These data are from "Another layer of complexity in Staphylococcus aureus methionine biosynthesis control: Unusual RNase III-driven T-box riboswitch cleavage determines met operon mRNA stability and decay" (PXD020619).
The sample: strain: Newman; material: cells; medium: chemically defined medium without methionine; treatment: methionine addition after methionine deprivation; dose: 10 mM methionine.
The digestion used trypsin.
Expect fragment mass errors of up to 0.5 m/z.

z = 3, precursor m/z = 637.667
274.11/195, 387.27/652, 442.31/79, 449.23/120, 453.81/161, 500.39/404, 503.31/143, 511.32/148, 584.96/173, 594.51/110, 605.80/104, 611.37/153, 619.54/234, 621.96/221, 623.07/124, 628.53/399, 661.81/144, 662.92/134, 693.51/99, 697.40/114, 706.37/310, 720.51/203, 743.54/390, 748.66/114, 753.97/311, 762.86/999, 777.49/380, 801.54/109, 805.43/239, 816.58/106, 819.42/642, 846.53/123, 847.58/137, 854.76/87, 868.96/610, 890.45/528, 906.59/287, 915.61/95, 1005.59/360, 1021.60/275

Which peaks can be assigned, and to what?
- y3, 387.27
- y4, 500.39
- y5, 628.53
- y6, 743.54
- y7, 906.59
- y7 2+, 453.81
- y8, 1021.60
- y8 2+, 511.32
- b4, 442.31
- b6, 720.51
- b7, 777.49
- b8, 890.45
- b9, 1005.59
- b9 2+, 503.31
- b10 2+, 584.96
- b12 2+, 706.37
- b13 2+, 762.86
- b14 2+, 819.42
- b15 2+, 868.96
- y5-NH3, 611.37
- y14-H2O 2+, 847.58
- b12-H2O 2+, 697.40
- b13-H2O 2+, 753.97

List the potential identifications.
KALEDYGIDYDQIIVR (high, 99%)

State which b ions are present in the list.
b4, b6, b7, b8, b9, b10, b12, b13, b14 and b15.

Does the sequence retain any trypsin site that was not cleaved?
Count: 1. Location: after K1.

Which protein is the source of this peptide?
Universal stress protein family protein (NWMN_1600, A0A0H3K8R0), residues 69 to 84.

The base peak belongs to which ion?
The annotation at m/z 762.86 is b13 2+, which stands for the first 13 residues (KALEDYGIDYDQI), charge 2+.